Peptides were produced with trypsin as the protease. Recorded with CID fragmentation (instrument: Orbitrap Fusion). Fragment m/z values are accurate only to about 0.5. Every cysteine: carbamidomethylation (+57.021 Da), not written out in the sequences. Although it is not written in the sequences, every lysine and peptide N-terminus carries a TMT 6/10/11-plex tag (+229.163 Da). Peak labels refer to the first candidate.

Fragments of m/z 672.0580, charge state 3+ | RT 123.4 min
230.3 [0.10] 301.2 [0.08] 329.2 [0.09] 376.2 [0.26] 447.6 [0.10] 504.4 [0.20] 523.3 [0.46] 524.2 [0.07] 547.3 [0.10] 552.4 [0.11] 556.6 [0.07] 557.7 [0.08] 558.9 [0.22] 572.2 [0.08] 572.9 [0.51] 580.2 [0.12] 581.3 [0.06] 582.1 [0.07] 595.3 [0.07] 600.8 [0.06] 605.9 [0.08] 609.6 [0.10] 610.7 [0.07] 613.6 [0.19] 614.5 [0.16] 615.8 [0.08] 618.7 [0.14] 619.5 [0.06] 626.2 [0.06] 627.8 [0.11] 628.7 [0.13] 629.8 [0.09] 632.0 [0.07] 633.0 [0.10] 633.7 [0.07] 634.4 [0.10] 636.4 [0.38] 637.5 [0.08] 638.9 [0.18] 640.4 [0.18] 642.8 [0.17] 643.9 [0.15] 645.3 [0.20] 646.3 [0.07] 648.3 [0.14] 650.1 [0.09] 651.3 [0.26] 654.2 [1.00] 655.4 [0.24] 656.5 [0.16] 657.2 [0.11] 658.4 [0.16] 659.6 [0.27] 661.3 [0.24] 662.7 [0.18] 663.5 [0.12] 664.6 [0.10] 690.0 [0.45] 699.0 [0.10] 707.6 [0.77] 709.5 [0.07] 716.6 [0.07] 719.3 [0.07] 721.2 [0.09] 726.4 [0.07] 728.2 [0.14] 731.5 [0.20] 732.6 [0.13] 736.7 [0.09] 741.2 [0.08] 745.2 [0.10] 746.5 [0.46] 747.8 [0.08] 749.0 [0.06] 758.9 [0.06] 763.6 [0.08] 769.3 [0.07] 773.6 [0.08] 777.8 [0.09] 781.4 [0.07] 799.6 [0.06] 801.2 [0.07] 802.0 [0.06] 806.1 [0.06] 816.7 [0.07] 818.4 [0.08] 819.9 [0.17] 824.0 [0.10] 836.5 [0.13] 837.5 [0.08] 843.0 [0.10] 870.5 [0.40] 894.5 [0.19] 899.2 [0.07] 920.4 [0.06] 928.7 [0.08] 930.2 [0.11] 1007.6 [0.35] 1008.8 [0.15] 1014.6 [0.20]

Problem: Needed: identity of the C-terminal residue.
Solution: K (lysine).

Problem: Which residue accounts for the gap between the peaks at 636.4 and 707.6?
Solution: The gap is 71.2, which matches alanine (A), residue mass 71.0.

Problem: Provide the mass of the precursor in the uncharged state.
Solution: Multiplying (m/z − 1.00728) by 3 gives a neutral mass of 2013.152 Da.

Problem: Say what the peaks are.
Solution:
  376.2 y1
  523.3 y2
  636.4 y3
  707.6 y4
  870.5 y5
  836.5 y11++
  731.5 b4
  894.5 b5
  572.9 b7++
  654.2 b8++
  690.0 b9++
  746.5 b10++
  819.9 b11++
  504.4 y6++ or b6++
  1007.6 y6 or b6
  524.2 y2 13C
  637.5 y3 13C
  732.6 b4 13C

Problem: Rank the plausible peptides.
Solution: LPYQYLHYALFK
ID confidence: very strong, 99%

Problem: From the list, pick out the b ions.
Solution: b4, b5, b7, b8, b9, b10 and b11.

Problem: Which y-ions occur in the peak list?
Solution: y1, y2, y3, y4, y5 and y11.